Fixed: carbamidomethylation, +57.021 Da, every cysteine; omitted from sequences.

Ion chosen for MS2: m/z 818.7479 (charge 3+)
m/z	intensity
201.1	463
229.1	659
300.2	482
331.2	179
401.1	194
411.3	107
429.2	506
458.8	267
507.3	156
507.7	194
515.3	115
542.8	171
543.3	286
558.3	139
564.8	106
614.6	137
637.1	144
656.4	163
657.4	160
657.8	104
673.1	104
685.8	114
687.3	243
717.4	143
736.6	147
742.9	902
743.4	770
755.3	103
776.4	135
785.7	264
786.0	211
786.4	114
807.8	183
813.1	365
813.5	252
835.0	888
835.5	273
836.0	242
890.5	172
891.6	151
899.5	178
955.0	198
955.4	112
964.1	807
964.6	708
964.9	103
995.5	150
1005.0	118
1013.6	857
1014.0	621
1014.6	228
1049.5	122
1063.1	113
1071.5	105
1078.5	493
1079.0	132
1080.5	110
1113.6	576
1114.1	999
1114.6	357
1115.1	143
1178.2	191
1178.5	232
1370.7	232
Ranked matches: {"VEAEVEEPTKEEAPAKEEKPSK": "firm"}
Modifications: none
Elemental formula: C105H172N26O41
Species: Nitrosopumilus maritimus
Neutral mass: 2453.222 Da
Ion assignments: a2 = 201.1, b2 = 229.1, b3 = 300.2, y3 = 331.2, b4-H2O = 411.3, b4 = 429.2, y8^2 = 458.8, y10^2 = 542.8, b12^2 = 685.8, y6 = 717.4, y20^3 = 742.9, b7 or y14^2 = 786.4, p-H2O^3 = 813.1, y15^2 = 835.0, y16-H2O^2 = 890.5, y16^2 or y8-NH3 = 899.5, y17-H2O^2 = 955.0, y17^2 = 964.1, y9 = 1013.6, y19^2 = 1078.5, y20^2 = 1114.1, y21^2 = 1178.5, b12 = 1370.7

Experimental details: The biological source of the sample is Nitrosopumilus maritimus SCM1. Sample details: strain: SCM1; material: whole cells; medium: trace metal clean medium with 1 mM ammonia. Digestion was done with trypsin. Acquired on Orbitrap Fusion. Fragment masses are of low resolution, good to about 0.5 m/z.